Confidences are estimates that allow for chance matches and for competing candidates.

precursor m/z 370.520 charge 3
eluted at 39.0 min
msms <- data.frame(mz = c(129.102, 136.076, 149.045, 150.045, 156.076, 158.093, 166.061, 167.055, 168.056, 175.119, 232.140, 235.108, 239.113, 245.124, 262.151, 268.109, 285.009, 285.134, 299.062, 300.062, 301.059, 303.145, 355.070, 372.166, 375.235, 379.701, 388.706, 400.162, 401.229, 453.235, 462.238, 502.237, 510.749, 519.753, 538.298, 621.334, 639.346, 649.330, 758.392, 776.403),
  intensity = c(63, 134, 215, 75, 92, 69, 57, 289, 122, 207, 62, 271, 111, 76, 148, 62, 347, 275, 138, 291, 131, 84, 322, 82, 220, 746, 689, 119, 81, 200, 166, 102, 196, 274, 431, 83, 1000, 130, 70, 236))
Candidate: ADFHTYLSR
Confidence: very strong
Elemental formula: C50H72N14O15
Calculated mass: 1108.5302 Da
Share of listed intensity explained: 64%
Backbone bonds with an ion: 8 of 8
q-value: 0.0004
Protein's organism: Homo sapiens
Specificity: one end was not made by the enzyme
Residues the ladder does not order: none
Peak annotations:
| m/z | ion |
|---|---|
| 639.346 | y5 |
| 379.701 | y6-H2O^2 |
| 388.706 | y6^2 |
| 538.298 | y4 |
| 285.134 | internal FH |
| 519.753 | y8^2 |
| 776.403 | y6 |
| 375.235 | y3 |
| 175.119 | y1 |
| 453.235 | y7-H2O^2 |
| 510.749 | y8-H2O^2 |
| 462.238 | y7^2 |
| 262.151 | y2 |
| 136.076 | imm(Y) |
| 400.162 | internal DFH |
| 239.113 | internal HT |
| 621.334 | y5-H2O |
| 245.124 | y2-NH3 |
| 758.392 | y6-H2O |
| 158.093 | y1-NH3 |

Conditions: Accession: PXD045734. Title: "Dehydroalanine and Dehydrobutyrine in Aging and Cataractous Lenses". Species sampled: Homo sapiens. Sample details: material: lens fiber cells; extract: urea-insoluble fraction; lens region: outer nucleus. The digesting enzyme was trypsin. Instrument: Q Exactive, HCD.